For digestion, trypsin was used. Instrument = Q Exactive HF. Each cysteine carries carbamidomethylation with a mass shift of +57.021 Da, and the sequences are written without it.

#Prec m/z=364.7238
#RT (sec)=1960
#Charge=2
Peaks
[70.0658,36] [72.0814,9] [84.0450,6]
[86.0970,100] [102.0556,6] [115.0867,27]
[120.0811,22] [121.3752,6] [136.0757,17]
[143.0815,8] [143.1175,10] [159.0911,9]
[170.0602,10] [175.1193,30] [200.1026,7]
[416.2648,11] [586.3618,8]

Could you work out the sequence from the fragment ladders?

The 2+ precursor at m/z 364.7238 corresponds to a neutral mass of 727.433 Da.

y series read C-terminus first; origin at water plus a proton (19.018):
y1 175.1193: +156.1015 = R
y? 416.2648: +241.1455 = a gap (could be L/I + Q, in either order)
y? 586.3618: +170.0970 = a gap (could be A + V, or G + L/I, in either order)
MH+ exceeds the last y ion by 142.08, corresponding to tentatively A + A

b series, read from the N-terminus, starting from a proton (1.007):
b2 143.0815: +142.0742 = tentatively A + A
b3 200.1026: +57.0211 = G

The complement of y 416.2648 lies 113.08 from b 200.1026: L/I

From these steps alone: [142.0742]GL[241.1455]R. Leu and Ile weigh the same, so both are written L.

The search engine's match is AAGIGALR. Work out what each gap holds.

- AA: calculated 142.074, observed 142.0742
- GAL: calculated 241.143, observed 241.1455
The peptide's calculated mass is 727.434 Da.

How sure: 98%
Fragment ions:
86.0970: Imm-L/I
115.0867: a2
143.0815: b2
175.1193: y1
200.1026: b3
416.2648: y4
586.3618: y6